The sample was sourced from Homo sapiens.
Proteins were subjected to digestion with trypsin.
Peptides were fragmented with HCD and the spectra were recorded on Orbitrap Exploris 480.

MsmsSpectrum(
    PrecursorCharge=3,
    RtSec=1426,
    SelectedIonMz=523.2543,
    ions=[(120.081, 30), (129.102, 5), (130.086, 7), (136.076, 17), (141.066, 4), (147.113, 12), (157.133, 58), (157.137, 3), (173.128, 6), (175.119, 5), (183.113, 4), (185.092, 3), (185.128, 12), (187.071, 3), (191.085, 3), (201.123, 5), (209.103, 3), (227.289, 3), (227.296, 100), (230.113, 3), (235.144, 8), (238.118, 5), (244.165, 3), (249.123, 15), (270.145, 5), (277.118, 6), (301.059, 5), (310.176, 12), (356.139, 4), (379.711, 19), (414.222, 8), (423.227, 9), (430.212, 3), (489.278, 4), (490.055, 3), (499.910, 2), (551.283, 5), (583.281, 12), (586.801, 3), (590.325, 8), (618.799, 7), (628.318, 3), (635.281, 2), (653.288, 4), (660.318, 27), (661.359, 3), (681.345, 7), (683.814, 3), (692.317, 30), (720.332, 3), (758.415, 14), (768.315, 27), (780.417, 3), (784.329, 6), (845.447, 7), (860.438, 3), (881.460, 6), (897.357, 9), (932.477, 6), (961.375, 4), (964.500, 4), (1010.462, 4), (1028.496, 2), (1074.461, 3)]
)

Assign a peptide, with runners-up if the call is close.
AIM[+15.9949]AHM[+15.9949]TVEEIYK
Confidence: confident

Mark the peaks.
129.10 (y1-H2O) | 130.09 (y1-NH3) | 136.08 (Y immonium) | 147.11 (y1) | 157.13 (a2) | 185.13 (b2) | 310.18 (y2) | 356.14 (internal M[+15.9949]AH) | 551.28 (y9-CH4SO++) | 583.28 (y9++) | 586.80 (y10-CH4SO++) | 618.80 (y10++) | 660.32 (y11-CH4SO++) | 681.35 (y5) | 692.32 (y11++) | 780.42 (y6) | 881.46 (y7) | 964.50 (y8-CH4SO) | 1028.50 (y8)
Probable second peptide in the scan: LSSPATLNSR [z=2] - 175.12 (y1) | 201.12 (b2) | 489.28 (y4) | 590.33 (y5) | 661.36 (y6) | 758.42 (y7) | 845.45 (y8) | 932.48 (y9)